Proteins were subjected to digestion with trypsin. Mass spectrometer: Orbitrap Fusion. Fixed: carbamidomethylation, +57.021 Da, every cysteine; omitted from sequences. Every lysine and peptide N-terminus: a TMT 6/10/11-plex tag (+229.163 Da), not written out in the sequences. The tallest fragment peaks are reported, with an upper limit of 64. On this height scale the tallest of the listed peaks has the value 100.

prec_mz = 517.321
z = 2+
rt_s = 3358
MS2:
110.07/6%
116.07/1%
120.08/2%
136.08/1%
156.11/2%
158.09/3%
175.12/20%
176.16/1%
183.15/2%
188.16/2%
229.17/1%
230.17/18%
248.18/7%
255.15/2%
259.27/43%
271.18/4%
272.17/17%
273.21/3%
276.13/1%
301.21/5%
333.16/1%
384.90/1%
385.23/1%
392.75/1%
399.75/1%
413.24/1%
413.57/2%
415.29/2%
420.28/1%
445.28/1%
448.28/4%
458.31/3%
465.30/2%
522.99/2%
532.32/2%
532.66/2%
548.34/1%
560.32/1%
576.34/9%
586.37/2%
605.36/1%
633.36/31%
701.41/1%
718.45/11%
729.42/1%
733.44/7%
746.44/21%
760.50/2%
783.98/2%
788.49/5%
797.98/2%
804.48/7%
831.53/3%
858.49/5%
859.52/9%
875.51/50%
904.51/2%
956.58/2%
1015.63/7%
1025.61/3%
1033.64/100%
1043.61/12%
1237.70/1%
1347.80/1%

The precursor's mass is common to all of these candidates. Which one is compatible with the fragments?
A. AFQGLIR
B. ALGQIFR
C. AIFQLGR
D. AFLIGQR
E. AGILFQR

Pick A, AFQGLIR.

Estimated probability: 95%
Ion assignments: 120.08 (imm(F)), 158.09 (y1-NH3), 175.12 (y1), 230.17 (whole tag), 271.18 (y2-NH3), 273.21 (a1), 301.21 (b1), 333.16 (int(FQG)), 420.28 (a2), 448.28 (b2), 458.31 (y4), 548.34 (a3), 576.34 (b3), 586.37 (y5), 605.36 (a4), 633.36 (b4), 718.45 (a5), 729.42 (b5-NH3), 733.44 (y6), 746.44 (b5), 831.53 (a6), 859.52 (b6), 1033.64 (p)